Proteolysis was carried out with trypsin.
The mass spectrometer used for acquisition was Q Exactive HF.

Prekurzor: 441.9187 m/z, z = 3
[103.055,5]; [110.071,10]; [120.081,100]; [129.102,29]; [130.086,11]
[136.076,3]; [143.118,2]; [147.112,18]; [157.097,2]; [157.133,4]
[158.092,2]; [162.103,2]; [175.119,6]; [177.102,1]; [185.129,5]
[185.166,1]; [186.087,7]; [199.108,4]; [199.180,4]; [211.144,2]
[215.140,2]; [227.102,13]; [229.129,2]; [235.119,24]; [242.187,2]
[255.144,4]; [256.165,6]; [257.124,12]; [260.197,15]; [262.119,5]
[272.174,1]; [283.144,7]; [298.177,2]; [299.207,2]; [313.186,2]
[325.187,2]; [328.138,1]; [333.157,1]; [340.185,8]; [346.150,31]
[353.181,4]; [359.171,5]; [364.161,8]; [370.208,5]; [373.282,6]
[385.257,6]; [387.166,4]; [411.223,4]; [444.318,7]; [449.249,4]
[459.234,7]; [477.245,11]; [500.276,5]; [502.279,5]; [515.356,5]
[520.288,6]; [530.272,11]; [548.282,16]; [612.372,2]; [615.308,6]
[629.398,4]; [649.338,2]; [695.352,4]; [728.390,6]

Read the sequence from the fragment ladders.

The neutral mass calculated from the precursor m/z 441.9187 and charge 3+ is 1322.734 Da.

y fragments, read from the C-terminus, starting with one water and one proton (19.018):
y1 147.112: +128.094 = K
y2 260.197: +113.085 = L/I
y3 373.282: +113.085 = L/I
y4 444.318: +71.036 = A
y5 515.356: +71.038 = A
y6 629.398: +114.042 = N
From: last y ion; to: whole peptide (MH+); difference: 694.34 = an unassigned stretch

b series (read from the N-terminus; start 1.007, a proton):
b2 235.119: +234.112 = maybe A + Y, or F + S, or H + P; order not shown
b3 364.161: +129.042 = E
b4 477.245: +113.084 = L/I
b5 548.282: +71.037 = A
b6 695.352: +147.070 = F

These steps get as far as (234.112 Da)ELAFNAALLK, leaving the gaps open. I and L are not distinguished.

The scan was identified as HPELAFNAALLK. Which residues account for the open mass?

- HP: calculated 234.112, observed 234.112
The peptide's calculated mass is 1322.735 Da.

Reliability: firm, 99%
Marked peaks: 110.071 [Imm-H] | 120.081 [Imm-F] | 129.102 [y1-H2O] | 130.086 [y1-NH3] | 147.112 [y1] | 157.133 [internal LA-CO] | 158.092 [internal NA-CO] | 185.129 [internal LA] | 186.087 [internal NA] | 199.108 [internal PE-CO] | 227.102 [internal PE] | 235.119 [b2] | 242.187 [y2-H2O] | 256.165 [internal AAL] | 257.124 [internal NAA] | 260.197 [y2] | 262.119 [internal FN] | 333.157 [internal AFN] | 340.185 [internal PEL] | 346.150 [b3-H2O] | 364.161 [b3] | 370.208 [internal NAAL] | 373.282 [y3] | 411.223 [internal PELA] | 444.318 [y4] | 449.249 [a4] | 459.234 [b4-H2O] | 477.245 [b4] | 515.356 [y5] | 520.288 [a5] | 530.272 [b5-H2O] | 548.282 [b5] | 612.372 [y6-NH3] | 629.398 [y6] | 695.352 [b6]